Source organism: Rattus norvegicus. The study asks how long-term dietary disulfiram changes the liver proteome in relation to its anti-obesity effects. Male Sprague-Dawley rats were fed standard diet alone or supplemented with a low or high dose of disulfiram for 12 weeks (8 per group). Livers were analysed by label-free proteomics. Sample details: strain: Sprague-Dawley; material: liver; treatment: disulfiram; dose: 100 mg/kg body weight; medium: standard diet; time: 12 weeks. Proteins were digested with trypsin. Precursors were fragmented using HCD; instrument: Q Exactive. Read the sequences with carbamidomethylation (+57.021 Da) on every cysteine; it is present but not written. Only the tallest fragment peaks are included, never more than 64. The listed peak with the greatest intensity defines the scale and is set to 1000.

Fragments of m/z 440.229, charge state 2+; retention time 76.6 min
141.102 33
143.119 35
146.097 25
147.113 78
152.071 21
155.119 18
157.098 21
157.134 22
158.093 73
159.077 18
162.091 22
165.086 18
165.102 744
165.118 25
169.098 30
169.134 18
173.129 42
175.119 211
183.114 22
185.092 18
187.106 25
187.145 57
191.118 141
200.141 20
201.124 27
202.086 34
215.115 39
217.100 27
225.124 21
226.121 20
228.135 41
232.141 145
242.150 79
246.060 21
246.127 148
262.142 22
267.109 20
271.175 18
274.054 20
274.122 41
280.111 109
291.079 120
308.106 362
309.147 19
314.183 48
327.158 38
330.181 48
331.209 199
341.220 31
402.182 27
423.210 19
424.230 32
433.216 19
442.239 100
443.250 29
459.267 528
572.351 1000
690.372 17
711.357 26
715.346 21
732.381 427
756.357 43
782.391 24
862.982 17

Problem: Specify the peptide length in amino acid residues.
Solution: Length: 7 residues.

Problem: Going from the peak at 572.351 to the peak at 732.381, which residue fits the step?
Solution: The spacing comes out at 160.030. That corresponds to cysteine (C) with carbamidomethylation, residue mass 160.031.

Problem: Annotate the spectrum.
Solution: int(VG) 157.098, y1-NH3 158.093, y1 175.119, int(QV-CO) 200.141, y2-NH3 215.115, int(QV) 228.135, y2 232.141, int(IQ) 242.150, int(CI-CO) 246.127, int(CI) 274.122, a2 280.111, b2 308.106, y3-NH3 314.183, y3 331.209, int(IQV) 341.220, int(CIQ) 402.182, y4-NH3 442.239, y4 459.267, y5 572.351, y6 732.381

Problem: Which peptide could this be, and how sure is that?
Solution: FCIQVGR
Confidence: confident
Also possible: none

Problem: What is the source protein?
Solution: Nucleoside diphosphate kinase B (Nme2, P19804), residues 108 to 114 (not unique: other genes encoding it, 3).

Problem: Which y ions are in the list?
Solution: y1, y2, y3, y4, y5 and y6.

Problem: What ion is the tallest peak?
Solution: m/z 572.351: y5, the last 5 residues (IQVGR), charge 1+.